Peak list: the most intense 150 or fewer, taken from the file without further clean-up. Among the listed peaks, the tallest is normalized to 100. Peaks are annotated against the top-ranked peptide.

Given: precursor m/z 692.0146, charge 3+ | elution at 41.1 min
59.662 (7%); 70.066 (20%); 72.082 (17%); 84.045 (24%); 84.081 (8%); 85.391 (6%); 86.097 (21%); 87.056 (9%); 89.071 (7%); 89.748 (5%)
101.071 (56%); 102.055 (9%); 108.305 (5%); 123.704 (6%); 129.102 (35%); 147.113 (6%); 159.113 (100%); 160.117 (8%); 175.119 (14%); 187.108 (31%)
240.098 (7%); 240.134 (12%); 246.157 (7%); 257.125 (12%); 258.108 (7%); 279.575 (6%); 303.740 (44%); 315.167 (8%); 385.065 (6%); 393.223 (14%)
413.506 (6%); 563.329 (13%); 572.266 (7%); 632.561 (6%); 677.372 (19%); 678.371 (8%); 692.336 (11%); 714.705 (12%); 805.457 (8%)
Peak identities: 70.066 is P immonium, 72.082 is V immonium, 84.045 is E-H2O immonium, 84.081 is K-NH3 immonium, 86.097 is L/I immonium, 87.056 is N immonium, 101.071 is Q immonium, 102.055 is E immonium, 159.113 is a2, 160.117 is a2 isotope, 175.119 is y1, 187.108 is b2, 240.098 is int. QE-H2O, 246.157 is y2, 257.125 is int. QQ, 258.108 is int. QE, 315.167 is b3, 393.223 is y3, 563.329 is y5, 572.266 is b5, 677.372 is y6, 678.371 is y6 isotope
Matches:
- SVQQEKPANESAQNGLFAR (confidence 90%)
Calculated mass: 2073.0239 Da
Intensity explained: 69%
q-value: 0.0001
Protein: Cell division protein FtsZ (ftsZ, A0A3F3GWZ9)
Taxon: Fructobacillus tropaeoli

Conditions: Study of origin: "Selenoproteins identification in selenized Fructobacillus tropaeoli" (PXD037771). Biological source: Fructobacillus tropaeoli. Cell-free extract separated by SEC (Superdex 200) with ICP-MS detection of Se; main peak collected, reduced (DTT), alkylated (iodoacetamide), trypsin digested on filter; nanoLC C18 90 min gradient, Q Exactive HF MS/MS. Experimental condition: strain: CRL 2034; material: cell-free extract; medium: MRSf; time: 24 h growth; extract: size-exclusion chromatography selenium peak fraction, trypsin digest. The protease here was trypsin. Instrument: Q Exactive HF; fragmentation: HCD.